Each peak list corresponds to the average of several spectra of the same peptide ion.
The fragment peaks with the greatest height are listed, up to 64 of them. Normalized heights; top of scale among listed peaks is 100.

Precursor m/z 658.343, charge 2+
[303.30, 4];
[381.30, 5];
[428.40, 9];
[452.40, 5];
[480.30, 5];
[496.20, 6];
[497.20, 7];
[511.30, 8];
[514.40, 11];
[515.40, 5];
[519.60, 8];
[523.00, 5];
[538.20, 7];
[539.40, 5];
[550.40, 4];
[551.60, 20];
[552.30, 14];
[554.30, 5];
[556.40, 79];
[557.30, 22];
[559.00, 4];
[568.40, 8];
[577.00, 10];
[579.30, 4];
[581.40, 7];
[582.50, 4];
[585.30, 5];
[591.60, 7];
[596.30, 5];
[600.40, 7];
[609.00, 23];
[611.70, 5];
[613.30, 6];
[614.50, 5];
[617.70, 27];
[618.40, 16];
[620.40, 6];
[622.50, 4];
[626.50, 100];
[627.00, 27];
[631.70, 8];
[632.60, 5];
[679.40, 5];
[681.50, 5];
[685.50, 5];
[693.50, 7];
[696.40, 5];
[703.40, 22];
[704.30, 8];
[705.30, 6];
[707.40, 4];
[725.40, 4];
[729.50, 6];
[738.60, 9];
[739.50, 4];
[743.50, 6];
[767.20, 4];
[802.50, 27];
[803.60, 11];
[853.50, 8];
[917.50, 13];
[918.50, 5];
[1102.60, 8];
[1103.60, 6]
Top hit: VNGQDVM[+15.9949]PGVRK - very strong, 99%
Theoretical neutral mass: 1314.6714 Da; Explained intensity: 38%
Identified fragments: {"303.30": "y2", "381.30": "b4-H2O", "496.20": "b5-H2O", "497.20": "b5-NH3", "514.40": "b5 or y9-H2O²⁺", "556.40": "y5", "557.30": "y5+i", "596.30": "b6-NH3", "609.00": "y11²⁺", "613.30": "b6", "703.40": "y6", "704.30": "y6+i", "802.50": "y7", "803.60": "y7+i", "917.50": "y8", "918.50": "y8+i", "1102.60": "y10", "1103.60": "y10+i"}

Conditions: The biological source of the sample is Schizosaccharomyces pombe. Precursor fragmentation: CID. Fragments were measured at unit resolution, so match them within 0.5 m/z.